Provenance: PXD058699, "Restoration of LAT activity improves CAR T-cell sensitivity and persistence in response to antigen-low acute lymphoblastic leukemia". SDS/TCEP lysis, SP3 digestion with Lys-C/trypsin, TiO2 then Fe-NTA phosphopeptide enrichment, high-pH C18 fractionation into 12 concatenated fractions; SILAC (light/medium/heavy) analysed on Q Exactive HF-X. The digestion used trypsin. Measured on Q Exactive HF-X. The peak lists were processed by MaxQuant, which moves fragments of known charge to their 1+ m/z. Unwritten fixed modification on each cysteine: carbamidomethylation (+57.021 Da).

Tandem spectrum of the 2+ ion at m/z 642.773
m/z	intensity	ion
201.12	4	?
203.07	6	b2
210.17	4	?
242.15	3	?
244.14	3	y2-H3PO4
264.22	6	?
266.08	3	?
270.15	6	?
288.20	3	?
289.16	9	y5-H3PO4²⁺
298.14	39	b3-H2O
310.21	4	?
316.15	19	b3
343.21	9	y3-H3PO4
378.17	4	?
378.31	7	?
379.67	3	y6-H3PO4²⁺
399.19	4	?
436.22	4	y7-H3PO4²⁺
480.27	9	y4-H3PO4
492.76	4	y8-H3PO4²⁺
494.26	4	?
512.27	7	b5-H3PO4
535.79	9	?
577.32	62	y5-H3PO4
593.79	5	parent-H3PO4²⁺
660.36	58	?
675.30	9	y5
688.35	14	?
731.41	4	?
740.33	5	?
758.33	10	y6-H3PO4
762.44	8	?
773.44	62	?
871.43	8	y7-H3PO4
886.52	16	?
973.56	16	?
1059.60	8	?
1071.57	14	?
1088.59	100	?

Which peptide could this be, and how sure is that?
DSLIT[+79.9663]PHVS[+79.9663]R (confident)